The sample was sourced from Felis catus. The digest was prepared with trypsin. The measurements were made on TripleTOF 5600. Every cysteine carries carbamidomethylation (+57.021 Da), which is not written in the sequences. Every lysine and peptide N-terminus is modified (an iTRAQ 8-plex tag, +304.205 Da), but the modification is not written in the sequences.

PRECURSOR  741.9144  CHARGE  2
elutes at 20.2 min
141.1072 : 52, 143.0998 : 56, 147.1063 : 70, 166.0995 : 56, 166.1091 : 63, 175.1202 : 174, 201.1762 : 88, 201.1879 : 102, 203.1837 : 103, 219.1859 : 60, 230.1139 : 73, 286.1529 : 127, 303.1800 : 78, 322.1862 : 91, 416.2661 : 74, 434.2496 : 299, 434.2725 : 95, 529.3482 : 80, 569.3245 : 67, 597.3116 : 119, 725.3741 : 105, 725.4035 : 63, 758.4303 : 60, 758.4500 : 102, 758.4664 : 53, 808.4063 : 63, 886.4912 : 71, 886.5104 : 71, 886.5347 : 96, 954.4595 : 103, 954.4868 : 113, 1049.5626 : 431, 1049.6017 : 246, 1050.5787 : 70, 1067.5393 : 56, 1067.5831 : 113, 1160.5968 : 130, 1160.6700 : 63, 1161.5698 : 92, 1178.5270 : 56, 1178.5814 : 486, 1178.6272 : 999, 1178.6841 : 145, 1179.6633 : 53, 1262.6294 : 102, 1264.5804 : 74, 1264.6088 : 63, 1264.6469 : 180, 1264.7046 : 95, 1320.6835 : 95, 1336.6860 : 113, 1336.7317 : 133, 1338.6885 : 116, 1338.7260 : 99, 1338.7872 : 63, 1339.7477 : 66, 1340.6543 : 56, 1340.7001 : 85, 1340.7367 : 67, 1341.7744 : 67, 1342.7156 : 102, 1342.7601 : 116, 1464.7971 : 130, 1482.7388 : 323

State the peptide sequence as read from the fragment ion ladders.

Since the precursor at m/z 741.9144 has charge 2+, its neutral mass is 1481.814 Da.

y-ion series, C-terminus onward, starting at 19.018 (water plus a proton):
y1 175.1202: +156.1024 = R
y2 303.1800: +128.0598 = Q
y3 416.2661: +113.0861 = L/I
y4 529.3482: +113.0821 = L/I
y6 758.4500: +229.1018 = a gap that could be Q + T
y7 886.5104: +128.0604 = Q
y8 1049.5626: +163.0522 = Y
MH+ minus the last y ion: 433.26 = E with the terminal +304.21

b ions in order from the N-terminus, measured from a proton (1.007):
b1 434.2496: +433.2423 = E with the terminal +304.21
b2 597.3116: +163.0620 = Y
b3 725.3741: +128.0625 = Q
b5 954.4868: +229.1127 = a gap that could be Q + T
b6 1067.5831: +113.0963 = L/I
From the final b ion to the full peptide (MH+, water subtracted): 397.23 = residues not identified by this step

So far the sequence reads EYQ(229.1127 Da)LLQR, with masses in place of the unread parts. Mass does not tell L from I, so L stands for either.

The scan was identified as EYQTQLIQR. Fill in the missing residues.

229.1127 Da is TQ, whose residues add up to 229.106.
Its calculated mass is 1481.814 Da, and the precursor gives 1481.814.

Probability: 99%
Peak identities: y1 = 175.1202, y2 = 303.1800, y3 = 416.2661, y4 = 529.3482, y6 = 758.4500, y7 = 886.5104, y8 = 1049.5626, b1 = 434.2496, b2 = 597.3116, b3 = 725.3741, b5 = 954.4868, b6 = 1067.5831, y2-17 = 286.1529, b4-18 = 808.4063, a2 = 569.3245